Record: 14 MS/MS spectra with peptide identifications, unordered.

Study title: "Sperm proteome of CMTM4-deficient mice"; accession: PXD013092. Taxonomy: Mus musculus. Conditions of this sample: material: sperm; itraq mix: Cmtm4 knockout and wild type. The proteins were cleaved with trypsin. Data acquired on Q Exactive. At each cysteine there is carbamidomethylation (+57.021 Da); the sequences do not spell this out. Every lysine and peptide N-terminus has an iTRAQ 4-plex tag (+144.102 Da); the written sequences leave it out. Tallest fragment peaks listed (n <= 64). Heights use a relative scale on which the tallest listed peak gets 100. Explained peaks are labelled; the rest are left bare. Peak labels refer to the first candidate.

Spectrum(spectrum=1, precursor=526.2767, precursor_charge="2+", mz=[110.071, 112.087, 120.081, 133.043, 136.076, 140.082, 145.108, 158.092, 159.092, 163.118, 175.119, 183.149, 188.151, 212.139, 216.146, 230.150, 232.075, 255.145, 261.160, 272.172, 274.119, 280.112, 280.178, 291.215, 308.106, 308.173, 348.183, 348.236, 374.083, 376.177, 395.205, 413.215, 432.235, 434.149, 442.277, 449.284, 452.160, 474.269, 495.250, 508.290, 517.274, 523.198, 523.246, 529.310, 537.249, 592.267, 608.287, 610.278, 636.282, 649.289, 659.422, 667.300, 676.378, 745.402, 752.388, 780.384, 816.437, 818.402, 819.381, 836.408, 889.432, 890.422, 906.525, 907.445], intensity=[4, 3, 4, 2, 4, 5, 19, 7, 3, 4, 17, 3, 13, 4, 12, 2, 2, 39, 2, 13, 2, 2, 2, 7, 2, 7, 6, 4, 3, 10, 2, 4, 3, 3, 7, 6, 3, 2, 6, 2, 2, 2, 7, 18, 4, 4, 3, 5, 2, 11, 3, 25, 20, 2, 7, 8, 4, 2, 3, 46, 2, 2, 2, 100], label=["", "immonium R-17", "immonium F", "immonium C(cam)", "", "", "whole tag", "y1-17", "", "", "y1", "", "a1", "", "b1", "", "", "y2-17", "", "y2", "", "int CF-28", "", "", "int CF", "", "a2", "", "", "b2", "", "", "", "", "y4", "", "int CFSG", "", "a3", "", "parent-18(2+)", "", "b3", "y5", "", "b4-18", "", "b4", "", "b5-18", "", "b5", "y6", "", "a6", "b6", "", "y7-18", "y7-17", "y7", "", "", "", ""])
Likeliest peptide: ACFSGLPR
Certainty: 99%
Modified residues: only the fixed ones
Explained intensity: 61%
Protein's organism: Mus musculus
Stretches of unproven order: none

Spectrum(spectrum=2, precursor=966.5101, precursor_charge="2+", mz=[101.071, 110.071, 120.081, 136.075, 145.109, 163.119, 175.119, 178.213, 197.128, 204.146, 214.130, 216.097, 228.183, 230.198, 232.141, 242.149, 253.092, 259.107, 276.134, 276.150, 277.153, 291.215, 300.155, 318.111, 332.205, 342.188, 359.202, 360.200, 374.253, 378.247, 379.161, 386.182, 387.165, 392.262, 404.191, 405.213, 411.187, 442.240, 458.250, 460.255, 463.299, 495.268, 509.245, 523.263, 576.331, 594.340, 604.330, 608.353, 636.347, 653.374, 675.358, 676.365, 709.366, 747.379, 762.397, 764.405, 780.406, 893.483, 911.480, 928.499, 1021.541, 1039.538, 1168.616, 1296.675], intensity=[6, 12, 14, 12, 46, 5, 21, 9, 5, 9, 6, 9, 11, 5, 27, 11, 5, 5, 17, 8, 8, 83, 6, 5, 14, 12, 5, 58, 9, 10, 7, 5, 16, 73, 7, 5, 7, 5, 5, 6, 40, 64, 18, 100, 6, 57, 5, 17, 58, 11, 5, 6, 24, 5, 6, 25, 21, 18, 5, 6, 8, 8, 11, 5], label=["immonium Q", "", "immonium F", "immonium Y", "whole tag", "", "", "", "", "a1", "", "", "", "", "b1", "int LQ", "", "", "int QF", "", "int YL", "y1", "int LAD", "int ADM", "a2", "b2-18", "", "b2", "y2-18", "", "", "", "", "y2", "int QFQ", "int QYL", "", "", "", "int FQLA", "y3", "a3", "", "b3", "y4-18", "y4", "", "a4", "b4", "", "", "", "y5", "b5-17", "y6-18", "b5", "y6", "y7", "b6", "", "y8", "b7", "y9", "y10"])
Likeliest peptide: SQYLQFQLADMATK
Certainty: 99%
Modified residues: only the fixed ones
Explained intensity: 81%
Protein's organism: Mus musculus
Stretches of unproven order: none

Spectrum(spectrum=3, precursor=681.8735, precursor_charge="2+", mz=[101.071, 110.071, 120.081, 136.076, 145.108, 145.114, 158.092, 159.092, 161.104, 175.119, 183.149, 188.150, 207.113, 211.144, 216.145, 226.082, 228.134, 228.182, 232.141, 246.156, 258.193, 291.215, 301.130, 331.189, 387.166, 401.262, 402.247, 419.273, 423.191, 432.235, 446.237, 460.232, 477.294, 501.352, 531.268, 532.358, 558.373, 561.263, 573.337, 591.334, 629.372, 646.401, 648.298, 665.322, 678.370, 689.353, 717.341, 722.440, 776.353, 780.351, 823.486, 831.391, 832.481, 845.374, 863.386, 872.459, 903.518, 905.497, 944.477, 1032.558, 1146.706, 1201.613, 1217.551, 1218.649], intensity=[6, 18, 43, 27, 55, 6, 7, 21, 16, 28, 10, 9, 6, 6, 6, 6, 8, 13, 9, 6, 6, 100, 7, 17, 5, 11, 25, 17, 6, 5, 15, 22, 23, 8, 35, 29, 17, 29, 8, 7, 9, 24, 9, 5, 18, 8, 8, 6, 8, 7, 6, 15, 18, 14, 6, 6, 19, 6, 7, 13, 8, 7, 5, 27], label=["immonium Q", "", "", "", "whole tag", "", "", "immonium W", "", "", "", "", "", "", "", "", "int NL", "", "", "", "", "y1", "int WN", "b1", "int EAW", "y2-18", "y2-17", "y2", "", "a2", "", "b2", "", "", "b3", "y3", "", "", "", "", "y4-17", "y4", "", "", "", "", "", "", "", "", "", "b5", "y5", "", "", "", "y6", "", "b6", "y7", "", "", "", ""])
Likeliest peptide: WEAWNLQK
Certainty: 99%
Modified residues: only the fixed ones
Explained intensity: 49%
Protein's organism: Mus musculus
Stretches of unproven order: none

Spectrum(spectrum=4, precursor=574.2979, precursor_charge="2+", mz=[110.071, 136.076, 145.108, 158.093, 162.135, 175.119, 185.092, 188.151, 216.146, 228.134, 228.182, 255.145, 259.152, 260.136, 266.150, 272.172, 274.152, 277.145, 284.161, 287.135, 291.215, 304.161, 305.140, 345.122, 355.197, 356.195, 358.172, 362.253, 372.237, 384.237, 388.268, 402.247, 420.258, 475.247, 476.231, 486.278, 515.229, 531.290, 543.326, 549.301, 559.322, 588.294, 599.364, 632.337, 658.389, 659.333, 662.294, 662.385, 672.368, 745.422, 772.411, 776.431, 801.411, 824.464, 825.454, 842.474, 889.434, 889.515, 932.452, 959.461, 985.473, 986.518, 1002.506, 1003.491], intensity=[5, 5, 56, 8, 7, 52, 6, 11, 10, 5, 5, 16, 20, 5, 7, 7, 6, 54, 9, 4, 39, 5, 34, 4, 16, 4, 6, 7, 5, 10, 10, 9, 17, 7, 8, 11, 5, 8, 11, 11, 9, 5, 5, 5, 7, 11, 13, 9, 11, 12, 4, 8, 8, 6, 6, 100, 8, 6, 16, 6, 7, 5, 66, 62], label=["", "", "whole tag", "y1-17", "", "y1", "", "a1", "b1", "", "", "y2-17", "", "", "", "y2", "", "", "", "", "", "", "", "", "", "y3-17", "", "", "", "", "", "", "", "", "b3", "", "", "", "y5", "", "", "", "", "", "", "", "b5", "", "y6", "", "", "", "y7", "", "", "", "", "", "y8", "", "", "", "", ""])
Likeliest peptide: AMEEGLTPR
Certainty: 99%
Modified residues: only the fixed ones
Explained intensity: 25%
Protein's organism: Mus musculus
Stretches of unproven order: L6-T7

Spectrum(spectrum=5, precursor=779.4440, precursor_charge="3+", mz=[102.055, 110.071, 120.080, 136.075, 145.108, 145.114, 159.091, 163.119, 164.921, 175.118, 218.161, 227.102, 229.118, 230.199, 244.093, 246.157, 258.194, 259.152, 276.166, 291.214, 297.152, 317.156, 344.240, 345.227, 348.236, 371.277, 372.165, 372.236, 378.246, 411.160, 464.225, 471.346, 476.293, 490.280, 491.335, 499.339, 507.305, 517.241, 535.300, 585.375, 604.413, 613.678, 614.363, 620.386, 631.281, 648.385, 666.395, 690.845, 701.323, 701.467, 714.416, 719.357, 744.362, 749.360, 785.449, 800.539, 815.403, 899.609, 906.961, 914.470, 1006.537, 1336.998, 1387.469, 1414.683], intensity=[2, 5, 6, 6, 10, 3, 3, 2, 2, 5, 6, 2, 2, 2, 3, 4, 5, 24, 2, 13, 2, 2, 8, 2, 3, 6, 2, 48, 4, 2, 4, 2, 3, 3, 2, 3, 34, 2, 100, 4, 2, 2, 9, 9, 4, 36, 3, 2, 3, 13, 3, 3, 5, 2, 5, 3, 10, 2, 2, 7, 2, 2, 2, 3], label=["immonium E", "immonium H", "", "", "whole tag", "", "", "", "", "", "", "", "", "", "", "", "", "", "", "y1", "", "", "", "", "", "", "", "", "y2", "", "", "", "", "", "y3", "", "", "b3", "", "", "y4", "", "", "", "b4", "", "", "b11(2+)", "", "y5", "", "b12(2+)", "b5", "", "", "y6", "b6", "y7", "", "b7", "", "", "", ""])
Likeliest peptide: DQENLAVITDHGVVPLLSK
Certainty: 90%
Modified residues: only the fixed ones
Explained intensity: 19%
Protein's organism: Mus musculus
Stretches of unproven order: D1-E3, I8-H11

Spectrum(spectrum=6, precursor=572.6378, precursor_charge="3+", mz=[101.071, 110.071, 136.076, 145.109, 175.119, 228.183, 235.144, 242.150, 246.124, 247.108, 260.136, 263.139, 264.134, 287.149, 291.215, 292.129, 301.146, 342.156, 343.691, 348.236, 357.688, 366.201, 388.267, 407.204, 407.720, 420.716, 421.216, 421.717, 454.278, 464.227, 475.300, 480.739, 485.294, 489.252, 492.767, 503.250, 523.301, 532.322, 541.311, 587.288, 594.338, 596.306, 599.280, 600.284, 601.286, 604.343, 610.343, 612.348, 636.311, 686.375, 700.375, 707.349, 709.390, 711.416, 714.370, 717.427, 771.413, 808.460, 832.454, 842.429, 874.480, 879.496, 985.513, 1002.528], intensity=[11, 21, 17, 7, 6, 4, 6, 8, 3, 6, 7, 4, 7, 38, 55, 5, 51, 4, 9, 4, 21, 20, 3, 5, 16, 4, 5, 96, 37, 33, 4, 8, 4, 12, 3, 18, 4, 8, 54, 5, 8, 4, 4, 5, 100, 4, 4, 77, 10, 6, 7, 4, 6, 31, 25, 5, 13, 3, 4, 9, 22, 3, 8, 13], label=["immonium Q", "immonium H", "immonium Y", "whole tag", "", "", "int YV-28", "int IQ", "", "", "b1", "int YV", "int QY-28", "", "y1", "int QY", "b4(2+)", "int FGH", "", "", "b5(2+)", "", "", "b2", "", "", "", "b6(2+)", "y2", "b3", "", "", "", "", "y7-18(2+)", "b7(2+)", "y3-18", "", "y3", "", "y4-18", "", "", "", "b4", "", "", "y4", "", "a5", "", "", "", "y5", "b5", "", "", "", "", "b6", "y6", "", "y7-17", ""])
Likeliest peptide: DFGHIQYVASYK
Certainty: 99%
Modified residues: only the fixed ones
Explained intensity: 75%
Protein's organism: Mus musculus
Stretches of unproven order: none

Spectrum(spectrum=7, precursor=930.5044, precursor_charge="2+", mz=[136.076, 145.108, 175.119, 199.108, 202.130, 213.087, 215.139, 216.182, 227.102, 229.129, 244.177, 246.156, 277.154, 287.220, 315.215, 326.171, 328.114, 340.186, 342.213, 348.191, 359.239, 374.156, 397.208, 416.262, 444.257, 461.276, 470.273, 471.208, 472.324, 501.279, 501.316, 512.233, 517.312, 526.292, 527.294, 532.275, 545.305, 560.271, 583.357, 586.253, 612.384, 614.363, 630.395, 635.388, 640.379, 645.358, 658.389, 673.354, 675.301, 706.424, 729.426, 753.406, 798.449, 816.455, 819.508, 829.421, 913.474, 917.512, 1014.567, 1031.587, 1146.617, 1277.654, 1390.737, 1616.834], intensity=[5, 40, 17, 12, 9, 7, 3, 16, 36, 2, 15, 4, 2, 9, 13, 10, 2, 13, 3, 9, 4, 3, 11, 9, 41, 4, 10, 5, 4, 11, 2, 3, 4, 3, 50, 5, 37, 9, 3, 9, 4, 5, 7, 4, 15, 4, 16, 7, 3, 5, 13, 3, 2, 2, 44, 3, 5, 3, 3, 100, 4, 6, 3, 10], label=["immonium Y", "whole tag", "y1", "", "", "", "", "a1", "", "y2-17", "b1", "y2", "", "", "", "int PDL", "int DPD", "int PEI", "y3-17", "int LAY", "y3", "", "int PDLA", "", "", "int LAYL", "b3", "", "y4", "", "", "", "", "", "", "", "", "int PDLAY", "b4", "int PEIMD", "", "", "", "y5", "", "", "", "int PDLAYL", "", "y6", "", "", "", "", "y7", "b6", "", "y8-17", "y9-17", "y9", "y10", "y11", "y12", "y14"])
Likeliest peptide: VPEIMDPDLAYLIAR
Certainty: 99%
Modified residues: only the fixed ones
Explained intensity: 53%
Protein's organism: Mus musculus
Stretches of unproven order: P2-E3, P7-D8

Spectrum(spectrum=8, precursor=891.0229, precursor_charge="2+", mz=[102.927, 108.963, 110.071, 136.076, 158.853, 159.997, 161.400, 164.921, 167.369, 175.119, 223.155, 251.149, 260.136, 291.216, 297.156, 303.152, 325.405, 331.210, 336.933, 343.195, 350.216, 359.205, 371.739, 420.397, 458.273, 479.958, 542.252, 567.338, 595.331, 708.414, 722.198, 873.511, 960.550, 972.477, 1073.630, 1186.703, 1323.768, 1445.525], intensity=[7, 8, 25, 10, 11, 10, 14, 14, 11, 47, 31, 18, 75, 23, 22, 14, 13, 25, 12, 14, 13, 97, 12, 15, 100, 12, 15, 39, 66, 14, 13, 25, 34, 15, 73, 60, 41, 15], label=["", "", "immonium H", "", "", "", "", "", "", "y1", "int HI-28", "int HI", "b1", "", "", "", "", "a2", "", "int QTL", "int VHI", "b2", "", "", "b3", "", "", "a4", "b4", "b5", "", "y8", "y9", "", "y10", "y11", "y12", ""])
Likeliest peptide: DVVHILSAATQTLLR
Certainty: 99%
Modified residues: only the fixed ones
Explained intensity: 75%
Protein's organism: Mus musculus
Stretches of unproven order: A8-L14

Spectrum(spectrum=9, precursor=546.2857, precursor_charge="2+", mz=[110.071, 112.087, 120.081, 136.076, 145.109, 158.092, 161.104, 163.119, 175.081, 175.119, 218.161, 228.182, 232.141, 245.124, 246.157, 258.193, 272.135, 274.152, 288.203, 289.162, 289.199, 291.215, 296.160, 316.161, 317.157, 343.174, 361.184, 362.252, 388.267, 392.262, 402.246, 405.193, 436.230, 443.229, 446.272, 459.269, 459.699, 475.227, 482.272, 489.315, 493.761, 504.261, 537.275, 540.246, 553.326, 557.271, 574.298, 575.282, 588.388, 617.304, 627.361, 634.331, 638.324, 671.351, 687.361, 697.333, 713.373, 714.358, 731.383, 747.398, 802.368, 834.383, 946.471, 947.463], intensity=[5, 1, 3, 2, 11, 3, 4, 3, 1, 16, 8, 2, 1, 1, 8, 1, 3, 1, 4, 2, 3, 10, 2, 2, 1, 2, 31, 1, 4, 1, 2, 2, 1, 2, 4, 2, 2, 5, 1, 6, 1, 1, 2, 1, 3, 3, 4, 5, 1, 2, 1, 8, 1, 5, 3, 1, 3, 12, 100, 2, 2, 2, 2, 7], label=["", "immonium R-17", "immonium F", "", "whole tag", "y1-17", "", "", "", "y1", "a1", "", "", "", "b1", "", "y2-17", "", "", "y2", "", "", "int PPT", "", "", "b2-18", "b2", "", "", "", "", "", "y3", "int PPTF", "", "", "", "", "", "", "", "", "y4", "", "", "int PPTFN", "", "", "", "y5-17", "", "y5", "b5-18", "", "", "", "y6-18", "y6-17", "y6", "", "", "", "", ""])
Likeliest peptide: TDPPTFNR
Certainty: 99%
Modified residues: only the fixed ones
Explained intensity: 66%
Protein's organism: Mus musculus
Stretches of unproven order: none

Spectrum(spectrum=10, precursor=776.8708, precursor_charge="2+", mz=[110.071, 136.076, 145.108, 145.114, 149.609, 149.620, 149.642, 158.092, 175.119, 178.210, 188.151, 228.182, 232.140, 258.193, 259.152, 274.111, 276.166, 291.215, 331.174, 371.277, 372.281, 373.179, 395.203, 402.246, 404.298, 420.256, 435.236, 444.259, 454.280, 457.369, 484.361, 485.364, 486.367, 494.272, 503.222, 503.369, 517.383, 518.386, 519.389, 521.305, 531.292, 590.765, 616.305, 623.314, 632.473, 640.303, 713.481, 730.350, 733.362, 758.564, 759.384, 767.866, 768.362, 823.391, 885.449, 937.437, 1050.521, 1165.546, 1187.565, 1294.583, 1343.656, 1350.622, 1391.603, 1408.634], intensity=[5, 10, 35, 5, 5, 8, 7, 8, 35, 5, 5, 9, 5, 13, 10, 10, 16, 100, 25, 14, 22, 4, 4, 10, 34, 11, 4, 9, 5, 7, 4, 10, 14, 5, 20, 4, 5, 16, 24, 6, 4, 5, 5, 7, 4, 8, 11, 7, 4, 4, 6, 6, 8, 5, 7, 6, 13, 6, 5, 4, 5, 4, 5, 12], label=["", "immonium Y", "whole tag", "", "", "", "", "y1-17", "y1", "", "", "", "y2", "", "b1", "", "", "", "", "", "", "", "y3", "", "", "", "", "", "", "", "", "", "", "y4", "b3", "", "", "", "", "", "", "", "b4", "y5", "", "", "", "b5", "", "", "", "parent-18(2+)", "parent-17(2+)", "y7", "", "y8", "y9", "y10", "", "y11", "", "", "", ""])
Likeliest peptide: NEDLNAEEVYGR
Certainty: 99%
Modified residues: only the fixed ones
Explained intensity: 29%
Protein's organism: Mus musculus
Stretches of unproven order: A6-E7

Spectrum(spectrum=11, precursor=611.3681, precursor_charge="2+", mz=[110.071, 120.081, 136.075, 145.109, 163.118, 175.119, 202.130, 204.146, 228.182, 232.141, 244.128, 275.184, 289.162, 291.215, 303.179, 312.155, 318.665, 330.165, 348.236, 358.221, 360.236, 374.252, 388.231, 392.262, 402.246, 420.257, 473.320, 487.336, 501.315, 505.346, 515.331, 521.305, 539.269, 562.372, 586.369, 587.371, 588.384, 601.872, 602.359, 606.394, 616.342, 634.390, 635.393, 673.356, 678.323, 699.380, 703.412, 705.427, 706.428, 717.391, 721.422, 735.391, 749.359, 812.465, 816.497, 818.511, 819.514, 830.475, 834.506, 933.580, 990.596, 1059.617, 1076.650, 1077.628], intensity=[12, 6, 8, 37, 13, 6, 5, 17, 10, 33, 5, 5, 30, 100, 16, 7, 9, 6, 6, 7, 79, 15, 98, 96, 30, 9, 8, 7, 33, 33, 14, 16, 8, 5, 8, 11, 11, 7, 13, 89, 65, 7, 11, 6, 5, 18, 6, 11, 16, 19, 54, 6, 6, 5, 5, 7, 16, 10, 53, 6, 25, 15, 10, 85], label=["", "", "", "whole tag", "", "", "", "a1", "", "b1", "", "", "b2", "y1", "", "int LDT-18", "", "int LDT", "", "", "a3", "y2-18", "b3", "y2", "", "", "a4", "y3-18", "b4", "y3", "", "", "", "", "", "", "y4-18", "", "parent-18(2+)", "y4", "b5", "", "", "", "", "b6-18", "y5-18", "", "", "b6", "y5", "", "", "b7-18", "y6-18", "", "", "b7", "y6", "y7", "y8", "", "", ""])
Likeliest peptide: SGVLDTLTK
Certainty: 99%
Modified residues: only the fixed ones
Explained intensity: 70%
Protein's organism: Mus musculus
Stretches of unproven order: none

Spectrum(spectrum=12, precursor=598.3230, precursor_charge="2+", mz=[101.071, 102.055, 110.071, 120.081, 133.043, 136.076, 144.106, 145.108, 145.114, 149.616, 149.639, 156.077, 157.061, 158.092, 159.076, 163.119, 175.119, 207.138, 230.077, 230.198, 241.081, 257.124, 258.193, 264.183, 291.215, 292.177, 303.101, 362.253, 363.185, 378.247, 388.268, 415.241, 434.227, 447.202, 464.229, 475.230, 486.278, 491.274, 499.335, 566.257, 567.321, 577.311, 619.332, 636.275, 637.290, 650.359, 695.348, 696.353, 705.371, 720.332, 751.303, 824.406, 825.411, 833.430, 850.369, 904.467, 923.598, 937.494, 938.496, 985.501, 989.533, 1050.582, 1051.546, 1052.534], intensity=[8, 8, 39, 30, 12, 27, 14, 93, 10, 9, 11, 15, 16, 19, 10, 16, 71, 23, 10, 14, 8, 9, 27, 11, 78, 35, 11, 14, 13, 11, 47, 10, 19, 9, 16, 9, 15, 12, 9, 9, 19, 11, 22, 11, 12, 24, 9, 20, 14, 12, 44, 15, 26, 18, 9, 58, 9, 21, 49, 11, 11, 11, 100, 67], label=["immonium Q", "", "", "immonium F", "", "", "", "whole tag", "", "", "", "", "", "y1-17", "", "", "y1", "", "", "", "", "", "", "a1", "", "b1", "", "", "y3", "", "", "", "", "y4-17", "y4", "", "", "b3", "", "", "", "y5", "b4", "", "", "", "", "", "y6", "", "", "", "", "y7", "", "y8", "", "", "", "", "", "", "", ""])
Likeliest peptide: FAQQITGMR
Certainty: 99%
Modified residues: only the fixed ones
Explained intensity: 31%
Protein's organism: Mus musculus
Stretches of unproven order: G7-M8

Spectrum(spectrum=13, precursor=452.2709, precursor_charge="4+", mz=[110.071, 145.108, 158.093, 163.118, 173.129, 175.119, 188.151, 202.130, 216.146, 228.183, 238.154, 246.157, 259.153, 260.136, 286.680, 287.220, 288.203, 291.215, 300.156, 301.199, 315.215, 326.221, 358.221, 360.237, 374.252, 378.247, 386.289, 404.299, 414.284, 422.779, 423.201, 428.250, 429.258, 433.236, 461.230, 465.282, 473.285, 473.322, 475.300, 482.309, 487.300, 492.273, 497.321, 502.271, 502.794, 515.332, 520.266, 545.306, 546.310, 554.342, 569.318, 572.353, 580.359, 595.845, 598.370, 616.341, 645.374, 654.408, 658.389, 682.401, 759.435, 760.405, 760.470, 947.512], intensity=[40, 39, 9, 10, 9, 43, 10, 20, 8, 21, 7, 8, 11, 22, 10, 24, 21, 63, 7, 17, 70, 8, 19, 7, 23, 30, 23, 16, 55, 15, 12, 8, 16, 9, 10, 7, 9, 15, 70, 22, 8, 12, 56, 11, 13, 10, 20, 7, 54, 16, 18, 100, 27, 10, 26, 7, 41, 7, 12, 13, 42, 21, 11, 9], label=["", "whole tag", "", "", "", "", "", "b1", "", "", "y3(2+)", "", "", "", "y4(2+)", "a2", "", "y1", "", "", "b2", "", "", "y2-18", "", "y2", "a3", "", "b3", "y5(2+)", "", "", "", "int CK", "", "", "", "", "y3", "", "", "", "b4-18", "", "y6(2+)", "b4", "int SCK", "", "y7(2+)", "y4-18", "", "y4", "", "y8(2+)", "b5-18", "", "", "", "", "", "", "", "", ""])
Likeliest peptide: GLVTTVSCKPPSK
Certainty: 90%
Modified residues: only the fixed ones
Explained intensity: 54%
Protein's organism: Mus musculus
Stretches of unproven order: none

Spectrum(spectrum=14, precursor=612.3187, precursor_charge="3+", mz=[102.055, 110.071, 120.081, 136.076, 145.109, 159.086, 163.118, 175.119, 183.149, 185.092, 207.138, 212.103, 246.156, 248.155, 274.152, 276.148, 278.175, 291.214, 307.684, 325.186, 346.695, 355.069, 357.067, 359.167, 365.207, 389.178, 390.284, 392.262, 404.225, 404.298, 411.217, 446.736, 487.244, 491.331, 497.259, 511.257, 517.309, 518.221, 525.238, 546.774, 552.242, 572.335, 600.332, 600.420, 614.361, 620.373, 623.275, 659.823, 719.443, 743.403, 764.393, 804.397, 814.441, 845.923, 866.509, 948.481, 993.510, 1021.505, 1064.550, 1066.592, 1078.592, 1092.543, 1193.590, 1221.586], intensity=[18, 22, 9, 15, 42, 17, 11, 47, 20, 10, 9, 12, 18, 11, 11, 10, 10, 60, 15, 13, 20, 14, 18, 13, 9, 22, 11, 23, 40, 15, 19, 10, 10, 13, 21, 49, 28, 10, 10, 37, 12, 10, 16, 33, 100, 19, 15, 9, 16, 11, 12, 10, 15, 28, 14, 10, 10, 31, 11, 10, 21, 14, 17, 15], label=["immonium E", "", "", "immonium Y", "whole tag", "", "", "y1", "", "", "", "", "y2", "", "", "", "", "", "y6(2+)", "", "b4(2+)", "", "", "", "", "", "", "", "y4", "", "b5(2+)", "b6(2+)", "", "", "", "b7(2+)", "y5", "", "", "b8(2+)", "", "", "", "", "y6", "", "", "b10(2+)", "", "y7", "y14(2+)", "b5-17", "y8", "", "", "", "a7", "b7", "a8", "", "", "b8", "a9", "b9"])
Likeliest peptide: YLRDEAEAEPLGTAR
Certainty: 99%
Modified residues: only the fixed ones
Explained intensity: 50%
Protein's organism: Mus musculus
Stretches of unproven order: L2-D4, G12-T13